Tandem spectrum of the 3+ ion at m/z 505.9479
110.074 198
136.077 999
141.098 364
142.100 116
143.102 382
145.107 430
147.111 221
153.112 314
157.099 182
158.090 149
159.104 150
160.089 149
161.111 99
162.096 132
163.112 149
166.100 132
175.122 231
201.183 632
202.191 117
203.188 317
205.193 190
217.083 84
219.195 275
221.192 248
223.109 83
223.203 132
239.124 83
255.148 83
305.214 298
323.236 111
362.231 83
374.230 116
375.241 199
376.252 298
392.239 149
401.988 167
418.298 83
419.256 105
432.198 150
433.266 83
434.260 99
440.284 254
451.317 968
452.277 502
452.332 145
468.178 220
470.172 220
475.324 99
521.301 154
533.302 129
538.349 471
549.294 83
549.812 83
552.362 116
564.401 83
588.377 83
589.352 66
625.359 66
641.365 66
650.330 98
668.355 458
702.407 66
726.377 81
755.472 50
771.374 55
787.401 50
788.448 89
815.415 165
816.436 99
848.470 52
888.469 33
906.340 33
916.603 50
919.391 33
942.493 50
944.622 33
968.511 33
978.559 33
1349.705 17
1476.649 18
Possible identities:
#1 [iTRAQ8plex]-FSEFYSK[iTRAQ8plex], 95%
Precursor mass error: -0.8 ppm; Backbone bonds with an ion: 5 of 6; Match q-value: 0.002; Taxon: Homo sapiens; Neutral mass: 1514.822 Da; Order taken from the database: S2-E3
Assigned peaks:
451.32: y1+
538.35: y2+
848.47: y4+
452.28: b1+
668.36: b3+
815.42: b4+
521.30: b2-H2O+
650.33: b3-H2O+
136.08: imm(Y)

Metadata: organism=Homo sapiens. Sample conditions: strain: Calu-3; material: cells. The enzyme used for digestion was trypsin. Instrument for these spectra: TripleTOF 5600.